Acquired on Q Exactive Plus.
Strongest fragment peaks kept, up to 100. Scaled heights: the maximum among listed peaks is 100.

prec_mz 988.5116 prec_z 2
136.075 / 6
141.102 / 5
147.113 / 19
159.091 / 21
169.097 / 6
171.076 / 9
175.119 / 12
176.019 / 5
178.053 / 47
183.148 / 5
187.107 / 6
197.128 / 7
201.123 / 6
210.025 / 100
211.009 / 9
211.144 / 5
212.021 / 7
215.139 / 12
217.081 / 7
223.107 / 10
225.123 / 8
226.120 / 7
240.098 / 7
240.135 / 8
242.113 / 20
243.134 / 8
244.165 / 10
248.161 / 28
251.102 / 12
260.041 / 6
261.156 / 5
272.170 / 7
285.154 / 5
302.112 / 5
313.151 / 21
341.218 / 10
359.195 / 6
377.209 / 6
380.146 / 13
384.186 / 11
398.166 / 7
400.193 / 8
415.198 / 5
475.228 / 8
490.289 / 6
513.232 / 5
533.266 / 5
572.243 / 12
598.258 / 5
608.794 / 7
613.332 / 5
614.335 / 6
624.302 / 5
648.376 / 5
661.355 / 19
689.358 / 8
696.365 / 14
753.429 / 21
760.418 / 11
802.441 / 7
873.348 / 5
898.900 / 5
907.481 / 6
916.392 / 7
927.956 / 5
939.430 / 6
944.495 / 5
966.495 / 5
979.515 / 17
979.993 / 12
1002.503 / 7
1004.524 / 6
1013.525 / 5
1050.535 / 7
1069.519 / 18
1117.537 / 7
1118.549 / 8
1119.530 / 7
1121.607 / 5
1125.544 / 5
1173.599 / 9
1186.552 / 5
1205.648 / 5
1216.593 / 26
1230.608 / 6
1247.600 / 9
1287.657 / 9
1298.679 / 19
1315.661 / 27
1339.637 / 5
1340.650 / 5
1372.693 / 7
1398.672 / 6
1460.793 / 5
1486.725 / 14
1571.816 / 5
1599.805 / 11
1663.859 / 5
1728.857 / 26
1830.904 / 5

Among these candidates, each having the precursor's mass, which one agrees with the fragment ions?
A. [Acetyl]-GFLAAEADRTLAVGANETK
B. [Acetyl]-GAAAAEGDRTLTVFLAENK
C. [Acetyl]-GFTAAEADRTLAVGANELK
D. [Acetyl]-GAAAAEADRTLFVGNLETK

D: [Acetyl]-GAAAAEADRTLFVGNLETK. Per candidate, the matched b and y ions number 5 for A, 8 for B, 1 for C and 22 for D.

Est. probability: 99%
Annotation:
248.161: y2
1315.661: b13
1728.857: b17
1216.593: b12
313.151: b4
242.113: b3
661.355: y6
147.113: y1
1069.519: b11
979.515: parent-H2O^2+
1486.725: b15
979.993: parent-NH3^2+
384.186: b5
760.418: y7
1599.805: b16
171.076: b2
1287.657: a13
1372.693: b14
608.794: b12^2+
939.430: b10-NH3
490.289: y4
377.209: y3
907.481: y8
359.195: y3-H2O
285.154: a4
1571.816: a16
1121.607: y10
1663.859: y15
513.232: b6